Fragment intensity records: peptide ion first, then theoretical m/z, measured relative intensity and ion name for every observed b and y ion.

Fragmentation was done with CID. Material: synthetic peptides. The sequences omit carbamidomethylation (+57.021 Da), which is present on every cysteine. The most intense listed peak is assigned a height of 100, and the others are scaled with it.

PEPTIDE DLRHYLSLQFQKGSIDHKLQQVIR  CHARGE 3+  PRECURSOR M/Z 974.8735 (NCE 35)
385.219 6% <b3>
387.271 6% <y3>
443.233 6% <b7 2+>
511.317 21% <y8 2+>
515.330 9% <y4>
563.804 12% <b9 2+>
625.372 3% <y10 2+>
637.338 6% <b10 2+>
643.389 15% <y5>
668.888 3% <y11 2+>
685.342 9% <b5>
697.399 18% <y12 2+>
701.367 9% <b11 2+>
756.473 44% <y6>
761.447 15% <y13 2+>
765.415 9% <b12 2+>
793.926 9% <b13 2+>
798.426 18% <b6>
837.442 9% <b14 2+>
884.568 32% <y7>
885.458 26% <b7>
893.984 29% <b15 2+>
899.010 12% <y15 2+>
951.497 71% <b16 2+>
963.039 12% <y16 2+>
998.542 15% <b8>
1019.581 3% <y17 2+>
1020.026 15% <b17 2+>
1021.627 100% <y8>
1063.097 9% <y18 2+>
1084.074 21% <b18 2+>
1119.640 12% <y19 2+>
1126.600 21% <b9>
1136.653 29% <y9>
1140.616 6% <b19 2+>
1201.171 9% <y20 2+>
1204.645 9% <b20 2+>
1249.738 9% <y10>
1268.675 3% <b21 2+>
1269.701 24% <y21 2+>
1273.669 15% <b10>
1318.209 9% <b22 2+>
1336.770 9% <y11>
1374.751 18% <b23 2+>
1393.791 29% <y12>
1401.727 12% <b11>
1521.886 6% <y13>
1529.822 9% <b12>
1786.960 3% <b15>
1901.987 6% <b16>

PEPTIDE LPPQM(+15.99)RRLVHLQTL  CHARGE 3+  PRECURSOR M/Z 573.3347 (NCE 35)
211.144 2% <b2>
233.150 10% <y2>
308.197 1% <b3>
361.208 2% <y3>
448.250 2% <b7 2+>
474.292 7% <y4>
490.306 3% <y8 2+>
554.326 10% <b9 2+>
611.351 1% <y5>
622.856 44% <b10 2+>
679.398 48% <b11 2+>
743.427 100% <b12 2+>
754.430 40% <y12 2+>
793.951 13% <b13 2+>
802.956 12% <y13 2+>

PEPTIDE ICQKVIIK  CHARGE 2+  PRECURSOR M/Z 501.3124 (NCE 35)
147.113 5% <y1>
260.197 11% <y2>
274.122 18% <b2>
371.718 2% <b6 2+>
373.281 11% <y3>
402.181 4% <b3>
444.770 100% <y7 2+>
472.349 12% <y4>
530.276 4% <b4>
600.444 17% <y5>
629.344 13% <b5>
728.503 68% <y6>
742.428 33% <b6>
855.512 39% <b7>
888.534 12% <y7>

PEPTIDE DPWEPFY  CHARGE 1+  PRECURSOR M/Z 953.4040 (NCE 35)
329.150 6% <y2>
399.166 15% <b3>
426.202 46% <y3>
528.209 100% <b4>
555.245 13% <y4>
625.262 8% <b5>
741.324 12% <y5>
772.330 29% <b6>
838.377 13% <y6>

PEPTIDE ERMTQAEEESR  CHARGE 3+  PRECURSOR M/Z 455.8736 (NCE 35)
175.119 5% <y1>
259.623 3% <b4 2+>
260.622 7% <y4 2+>
262.151 18% <y2>
286.151 2% <b2>
323.652 19% <b5 2+>
325.143 19% <y5 2+>
359.171 37% <b6 2+>
360.662 31% <y6 2+>
391.194 41% <y3>
417.191 1% <b3>
423.692 74% <b7 2+>
424.691 9% <y7 2+>
475.215 1% <y8 2+>
488.214 27% <b8 2+>
518.239 6% <b4>
520.236 100% <y4>
540.735 2% <y9 2+>
552.735 12% <b9 2+>
596.251 4% <b10 2+>
646.298 18% <b5>
649.279 48% <y5>
717.335 15% <b6>
720.316 34% <y6>
846.377 6% <b7>

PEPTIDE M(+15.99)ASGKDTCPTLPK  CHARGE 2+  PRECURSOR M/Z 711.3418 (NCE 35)
219.080 7% <b2>
244.166 57% <y2>
306.112 3% <b3>
354.155 3% <b7 2+>
357.250 10% <y3>
363.133 3% <b4>
434.170 2% <b8 2+>
491.228 7% <b5>
530.279 5% <y9 2+>
533.221 8% <b10 2+>
555.350 34% <y5>
558.790 11% <y10 2+>
589.763 7% <b11 2+>
602.306 26% <y11 2+>
606.255 23% <b6>
638.289 15% <b12 2+>
715.381 3% <y6>
816.428 41% <y7>
867.333 18% <b8>
931.455 52% <y8>
964.386 3% <b9>
1059.550 11% <y9>
1065.434 8% <b10>
1116.572 23% <y10>
1178.518 100% <b11>
1203.604 18% <y11>
1274.641 5% <y12>
1275.571 5% <b12>

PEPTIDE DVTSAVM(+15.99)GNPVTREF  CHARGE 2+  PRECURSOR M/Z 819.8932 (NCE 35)
316.150 2% <b3>
451.230 16% <y3>
474.219 5% <b5>
552.278 27% <y4>
573.288 10% <b6>
583.287 9% <y10 2+>
618.806 2% <y11 2+>
651.346 2% <y5>
662.322 9% <y12 2+>
672.832 8% <b13 2+>
712.846 24% <y13 2+>
720.323 15% <b7>
737.354 100% <b14 2+>
748.399 45% <y6>
762.380 4% <y14 2+>
777.345 6% <b8>
862.442 8% <y7>
891.388 25% <b9>
919.463 32% <y8>
988.440 1% <b10>
1066.499 26% <y9>
1087.509 19% <b11>
1165.567 14% <y10>
1188.557 11% <b12>
1236.604 4% <y11>
1323.636 4% <y12>
1344.658 9% <b13>

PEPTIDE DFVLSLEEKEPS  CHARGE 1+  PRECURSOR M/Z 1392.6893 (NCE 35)
460.240 4% <y4>
475.255 2% <b4>
562.287 4% <b5>
589.283 5% <y5>
675.371 6% <b6>
718.325 2% <y6>
804.414 12% <b7>
831.409 2% <y7>
918.441 3% <y8>
933.456 20% <b8>
1031.526 2% <y9>
1061.551 11% <b9>
1190.594 100% <b10>
1277.662 3% <y11>
1287.647 5% <b11>

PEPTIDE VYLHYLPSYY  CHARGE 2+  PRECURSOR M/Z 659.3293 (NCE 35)
345.145 16% <y2>
432.177 2% <y3>
487.261 2% <b8 2+>
513.282 3% <b4>
529.229 98% <y4>
568.792 21% <b9 2+>
642.313 6% <y5>
676.345 4% <b5>
789.429 100% <b6>
805.377 1% <y6>
886.482 4% <b7>
973.514 16% <b8>
1055.520 3% <y8>
1136.578 24% <b9>

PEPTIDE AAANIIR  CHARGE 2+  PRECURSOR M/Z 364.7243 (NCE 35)
143.081 31% <b2>
175.119 13% <y1>
214.119 10% <b3>
288.203 33% <y2>
293.687 17% <y5 2+>
328.162 6% <b4>
329.206 9% <y6 2+>
401.287 14% <y3>
441.246 11% <b5>
515.330 30% <y4>
554.330 7% <b6>
586.367 100% <y5>
657.404 4% <y6>